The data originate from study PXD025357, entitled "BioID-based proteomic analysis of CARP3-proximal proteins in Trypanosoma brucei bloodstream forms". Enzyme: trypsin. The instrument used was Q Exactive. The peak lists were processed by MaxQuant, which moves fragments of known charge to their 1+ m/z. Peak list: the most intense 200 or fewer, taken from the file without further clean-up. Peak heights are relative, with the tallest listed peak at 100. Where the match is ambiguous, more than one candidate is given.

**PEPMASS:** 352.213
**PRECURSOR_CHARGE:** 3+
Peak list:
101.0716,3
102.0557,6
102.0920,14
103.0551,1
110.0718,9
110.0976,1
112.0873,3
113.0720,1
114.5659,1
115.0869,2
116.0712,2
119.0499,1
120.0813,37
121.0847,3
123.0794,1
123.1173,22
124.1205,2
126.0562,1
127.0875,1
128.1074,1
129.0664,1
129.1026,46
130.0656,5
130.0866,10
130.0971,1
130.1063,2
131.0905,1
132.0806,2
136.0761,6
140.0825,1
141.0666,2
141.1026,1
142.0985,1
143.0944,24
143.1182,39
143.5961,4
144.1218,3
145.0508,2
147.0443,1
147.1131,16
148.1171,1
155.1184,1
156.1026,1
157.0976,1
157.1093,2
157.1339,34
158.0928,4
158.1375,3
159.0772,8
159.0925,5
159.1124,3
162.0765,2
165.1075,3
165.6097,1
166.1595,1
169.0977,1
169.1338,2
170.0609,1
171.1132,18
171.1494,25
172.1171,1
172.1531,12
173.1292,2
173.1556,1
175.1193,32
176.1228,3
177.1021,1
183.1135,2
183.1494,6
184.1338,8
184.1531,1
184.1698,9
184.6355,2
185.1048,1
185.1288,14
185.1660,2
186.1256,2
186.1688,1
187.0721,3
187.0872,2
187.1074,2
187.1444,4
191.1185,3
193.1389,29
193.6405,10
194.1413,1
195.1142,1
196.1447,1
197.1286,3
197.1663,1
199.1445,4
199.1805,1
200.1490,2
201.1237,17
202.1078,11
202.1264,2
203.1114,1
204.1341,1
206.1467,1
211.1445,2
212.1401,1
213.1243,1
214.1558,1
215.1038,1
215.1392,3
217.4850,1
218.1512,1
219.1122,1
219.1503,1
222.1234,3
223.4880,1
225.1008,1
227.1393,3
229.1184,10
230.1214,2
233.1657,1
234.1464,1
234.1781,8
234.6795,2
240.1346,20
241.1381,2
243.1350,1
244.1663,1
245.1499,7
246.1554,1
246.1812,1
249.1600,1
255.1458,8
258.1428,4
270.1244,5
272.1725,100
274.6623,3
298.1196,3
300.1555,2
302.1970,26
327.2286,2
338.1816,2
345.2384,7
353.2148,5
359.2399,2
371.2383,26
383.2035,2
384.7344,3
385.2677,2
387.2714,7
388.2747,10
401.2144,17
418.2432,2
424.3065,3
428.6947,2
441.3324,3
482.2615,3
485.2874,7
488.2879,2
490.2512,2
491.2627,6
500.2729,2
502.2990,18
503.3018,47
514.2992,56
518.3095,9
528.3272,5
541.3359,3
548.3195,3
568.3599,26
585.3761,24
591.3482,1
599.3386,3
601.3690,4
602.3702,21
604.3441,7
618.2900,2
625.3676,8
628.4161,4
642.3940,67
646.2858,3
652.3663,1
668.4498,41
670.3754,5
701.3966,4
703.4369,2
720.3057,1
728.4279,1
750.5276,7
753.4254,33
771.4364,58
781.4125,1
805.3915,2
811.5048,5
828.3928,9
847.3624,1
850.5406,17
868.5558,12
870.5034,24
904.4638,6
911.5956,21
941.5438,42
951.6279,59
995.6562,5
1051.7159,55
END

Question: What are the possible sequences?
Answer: LAVEKLEPR
Conf.: very strong

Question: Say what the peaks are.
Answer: 102.0557 = E immonium, 112.0873 = R-NH3 immonium, 157.1093 = y1-H2O, 157.1339 = a2, 158.0928 = y1-NH3, 158.1375 = a2 13C, 175.1193 = y1, 176.1228 = y1 13C, 185.1288 = b2, 255.1458 = y2-NH3, 272.1725 = y2, 300.1555 = internal AVE, 383.2035 = y3-H2O, 401.2144 = y3, 500.2729 = internal EKLE, 514.2992 = y4, 541.3359 = b5, 625.3676 = y5-NH3, 642.3940 = y5, 753.4254 = y6-H2O, 771.4364 = y6, 870.5034 = y7, 941.5438 = y8

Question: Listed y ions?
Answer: y1, y2, y3, y4, y5, y6, y7 and y8.

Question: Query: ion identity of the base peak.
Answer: That's y2 at m/z 272.1725, in other words the last 2 residues (PR), charge 1+.